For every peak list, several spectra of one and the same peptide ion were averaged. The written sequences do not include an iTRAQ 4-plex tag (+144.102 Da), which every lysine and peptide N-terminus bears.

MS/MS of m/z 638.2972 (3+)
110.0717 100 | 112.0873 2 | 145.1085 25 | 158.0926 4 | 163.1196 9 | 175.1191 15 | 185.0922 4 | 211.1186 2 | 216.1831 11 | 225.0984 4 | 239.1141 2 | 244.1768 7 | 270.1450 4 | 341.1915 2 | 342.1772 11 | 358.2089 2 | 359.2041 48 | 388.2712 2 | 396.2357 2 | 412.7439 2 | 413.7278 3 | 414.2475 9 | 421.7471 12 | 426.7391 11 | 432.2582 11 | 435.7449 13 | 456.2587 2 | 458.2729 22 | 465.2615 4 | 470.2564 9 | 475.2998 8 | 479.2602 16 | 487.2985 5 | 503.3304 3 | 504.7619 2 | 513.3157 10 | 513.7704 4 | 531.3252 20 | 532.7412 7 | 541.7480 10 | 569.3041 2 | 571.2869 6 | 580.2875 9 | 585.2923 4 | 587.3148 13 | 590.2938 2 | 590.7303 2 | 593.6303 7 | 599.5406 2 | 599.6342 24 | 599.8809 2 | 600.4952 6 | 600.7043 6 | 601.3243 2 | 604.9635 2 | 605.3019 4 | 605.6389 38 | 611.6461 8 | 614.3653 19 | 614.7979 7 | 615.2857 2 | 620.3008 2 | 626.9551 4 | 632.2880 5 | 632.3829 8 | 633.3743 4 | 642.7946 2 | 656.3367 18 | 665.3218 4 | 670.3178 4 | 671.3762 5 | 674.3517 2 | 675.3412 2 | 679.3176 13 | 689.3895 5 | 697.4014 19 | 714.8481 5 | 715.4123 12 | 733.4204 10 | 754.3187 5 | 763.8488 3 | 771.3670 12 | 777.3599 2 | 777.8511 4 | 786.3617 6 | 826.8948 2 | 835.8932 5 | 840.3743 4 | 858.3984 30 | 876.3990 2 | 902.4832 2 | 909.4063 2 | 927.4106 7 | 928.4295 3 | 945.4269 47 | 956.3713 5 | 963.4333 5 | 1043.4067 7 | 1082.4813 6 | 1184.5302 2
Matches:
1) VSTVTTHSSDS(ph)EVPSR [high]
Modified residues: phosphorylation on S11; Residues the ladder does not order: S2-T3, S9-D10, P14-S15
Assigned peaks: H immonium at 110.0717, R-NH3 immonium at 112.0873, tag ion at 145.1085, y_1-NH3 at 158.0926, y_1 at 175.1191, int. PS at 185.0922, int. TH-CO at 211.1186, a_1 at 216.1831, int. HS at 225.0984, int. TH at 239.1141, b_1 at 244.1768, y_3-H2O at 341.1915, y_3-NH3 at 342.1772, y_3 at 359.2041, b_3-H2O at 414.2475, b_7-H2O++ at 426.7391, b_3 at 432.2582, b_7++ at 435.7449, y_4 at 458.2729, b_8-H2O++ at 470.2564, b_8++ at 479.2602, a_4 at 503.3304, b_4-H2O at 513.3157, b_9-H2O++ at 513.7704, b_4 at 531.3252, y_10-H3PO4++ at 541.7480, y_5-H2O at 569.3041, b_10-H2O++ at 571.2869, b_10++ at 580.2875, y_5 at 587.3148, y_10++ at 590.7303, p-H3PO4+++ at 605.6389, b_5-H2O at 614.3653, b_11-H3PO4++ at 614.7979, p-H2O+++ at 632.2880, y_12-H3PO4++ at 642.7946, y_6-H3PO4 at 656.3367, b_12-H3PO4++ at 679.3176, b_6-H2O at 715.4123, b_6 at 733.4204, y_6 at 754.3187, y_7-H3PO4 at 771.3670, b_13++ at 777.8511, y_15-H3PO4++ at 786.3617, y_8-H3PO4 at 858.3984, y_9-H3PO4 at 945.4269, y_8 at 956.3713, y_9 at 1043.4067, y_10-H3PO4 at 1082.4813

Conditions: Organism(s): Mus musculus. Precursor fragmentation: HCD.